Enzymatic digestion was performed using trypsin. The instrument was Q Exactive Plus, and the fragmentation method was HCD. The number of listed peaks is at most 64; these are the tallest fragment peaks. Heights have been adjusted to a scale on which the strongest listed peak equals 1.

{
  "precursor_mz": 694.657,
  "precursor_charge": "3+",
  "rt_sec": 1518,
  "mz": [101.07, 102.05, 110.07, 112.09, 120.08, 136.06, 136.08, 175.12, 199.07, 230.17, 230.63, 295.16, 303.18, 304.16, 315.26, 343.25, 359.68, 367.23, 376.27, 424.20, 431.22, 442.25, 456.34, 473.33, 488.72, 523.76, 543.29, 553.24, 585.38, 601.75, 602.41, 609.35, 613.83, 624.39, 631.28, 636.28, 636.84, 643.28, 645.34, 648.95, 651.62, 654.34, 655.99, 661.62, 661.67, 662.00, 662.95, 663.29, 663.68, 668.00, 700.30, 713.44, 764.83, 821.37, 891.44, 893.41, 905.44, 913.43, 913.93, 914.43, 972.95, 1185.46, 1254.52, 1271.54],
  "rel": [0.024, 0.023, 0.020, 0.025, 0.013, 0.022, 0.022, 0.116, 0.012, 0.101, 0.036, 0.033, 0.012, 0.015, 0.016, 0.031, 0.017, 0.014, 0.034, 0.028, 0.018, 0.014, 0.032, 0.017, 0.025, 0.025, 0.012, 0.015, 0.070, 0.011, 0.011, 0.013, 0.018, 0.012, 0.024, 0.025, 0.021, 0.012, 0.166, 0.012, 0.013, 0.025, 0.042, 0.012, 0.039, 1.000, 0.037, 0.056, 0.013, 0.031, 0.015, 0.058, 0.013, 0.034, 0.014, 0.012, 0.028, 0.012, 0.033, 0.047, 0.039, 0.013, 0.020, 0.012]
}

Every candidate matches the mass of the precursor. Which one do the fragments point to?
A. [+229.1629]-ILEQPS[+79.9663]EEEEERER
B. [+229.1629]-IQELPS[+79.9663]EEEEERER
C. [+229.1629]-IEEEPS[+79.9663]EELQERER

A, [+229.1629]-ILEQPS[+79.9663]EEEEERER. Matched b and y ions by option: 12 for A, 10 for B and 5 for C.

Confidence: 0.99
Identified fragments:
  175.12 y1
  304.16 y2
  230.63 y3²⁺
  295.16 y4²⁺
  359.68 y5²⁺
  424.20 y6²⁺
  488.72 y7²⁺
  553.24 y8²⁺
  343.25 b1
  456.34 b2
  585.38 b3
  713.44 b4
  442.25 y3-H2O
  1271.54 y10-H3PO4
  636.28 y10-H3PO4²⁺
  700.30 y11-H3PO4²⁺
  764.83 y12-H3PO4²⁺
  821.37 y13-H3PO4²⁺
  905.44 b13-H3PO4²⁺
  315.26 a1
  662.00 parent-H3PO4³⁺
  101.07 immonium Q
  102.05 immonium E
  112.09 immonium R-NH3
  230.17 tag ion